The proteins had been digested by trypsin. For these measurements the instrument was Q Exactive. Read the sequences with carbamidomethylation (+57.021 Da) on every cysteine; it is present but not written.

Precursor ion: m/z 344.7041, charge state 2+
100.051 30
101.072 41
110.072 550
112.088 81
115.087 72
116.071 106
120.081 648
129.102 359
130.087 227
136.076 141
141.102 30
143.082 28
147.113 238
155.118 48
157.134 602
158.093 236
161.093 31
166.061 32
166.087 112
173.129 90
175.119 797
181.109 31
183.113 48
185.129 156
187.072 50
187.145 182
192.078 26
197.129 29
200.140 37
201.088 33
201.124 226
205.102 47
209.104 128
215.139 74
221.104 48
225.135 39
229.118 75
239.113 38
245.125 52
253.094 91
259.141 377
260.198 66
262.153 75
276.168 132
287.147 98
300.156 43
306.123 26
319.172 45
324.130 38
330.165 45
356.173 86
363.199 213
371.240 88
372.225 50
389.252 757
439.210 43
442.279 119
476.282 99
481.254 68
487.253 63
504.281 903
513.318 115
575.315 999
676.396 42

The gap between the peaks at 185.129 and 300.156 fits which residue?
The spacing of 115.027 matches aspartate (D), whose residue mass is 115.027.

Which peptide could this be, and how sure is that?
IADGGKK (90%)

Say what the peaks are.
575.32 → y6
504.28 → y5
389.25 → y4
157.13 → a2
129.10 → y1-H2O
147.11 → y1
130.09 → y1-NH3
185.13 → b2
371.24 → y4-H2O
487.25 → y5-NH3
372.23 → y4-NH3
300.16 → b3
Likely co-fragmented peptide: FAHTVITSR, charge 3, m/z 344.53; its peaks: y1 175.12, y2 262.15, b3 356.17, y3 363.20, y4 476.28, y6 676.40